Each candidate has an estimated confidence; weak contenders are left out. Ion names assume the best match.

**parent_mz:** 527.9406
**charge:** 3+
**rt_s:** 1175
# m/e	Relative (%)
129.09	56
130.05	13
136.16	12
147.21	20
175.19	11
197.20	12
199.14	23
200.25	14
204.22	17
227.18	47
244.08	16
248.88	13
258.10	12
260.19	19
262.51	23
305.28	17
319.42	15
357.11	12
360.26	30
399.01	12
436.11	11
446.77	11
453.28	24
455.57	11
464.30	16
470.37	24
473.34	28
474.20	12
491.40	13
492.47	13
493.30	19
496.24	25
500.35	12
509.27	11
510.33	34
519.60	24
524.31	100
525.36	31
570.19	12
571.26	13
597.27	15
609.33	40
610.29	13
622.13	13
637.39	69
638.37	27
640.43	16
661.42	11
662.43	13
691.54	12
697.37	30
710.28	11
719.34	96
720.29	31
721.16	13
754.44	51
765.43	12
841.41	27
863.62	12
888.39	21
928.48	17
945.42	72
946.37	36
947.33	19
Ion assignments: y1 at 147.21 | y4 at 491.40 | y6 at 719.34 | y6^2 at 360.26 | y8 at 945.42 | b4 at 453.28 | b4^2 at 227.18 | b5 at 524.31 | b6 at 637.39 | b6^2 at 319.42 | y1-H2O at 129.09 | y8^2 or y4-H2O at 473.34 | b5 M+1 at 525.36 | b6 M+1 at 638.37 | y6 M+1 at 720.29 | y8 M+1 at 946.37
Rank 1: ARPQALPEPMQESK 99%
Modifications: none | Calculated mass: 1580.7981 Da | Explained intensity: 46% | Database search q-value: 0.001 | Source protein: Chromogranin-A (CHGA, P10645) | Protein's organism: Homo sapiens | Observed mass: 1580.800 Da | Residues whose order the peaks leave open: A1-Q4, P7-E8, P9-M10, Q11-S13

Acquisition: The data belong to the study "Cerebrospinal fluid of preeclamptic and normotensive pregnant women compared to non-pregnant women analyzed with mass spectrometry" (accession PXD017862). The specimen is from Homo sapiens. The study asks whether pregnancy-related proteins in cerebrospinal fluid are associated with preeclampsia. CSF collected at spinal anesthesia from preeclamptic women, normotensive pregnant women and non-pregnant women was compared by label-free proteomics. Recorded for this sample: material: cerebrospinal fluid. Protein cleavage by trypsin. The peptide ions were fragmented by HCD; the mass spectrometer was Orbitrap Fusion Lumos. Fragment tolerance: 0.5 m/z.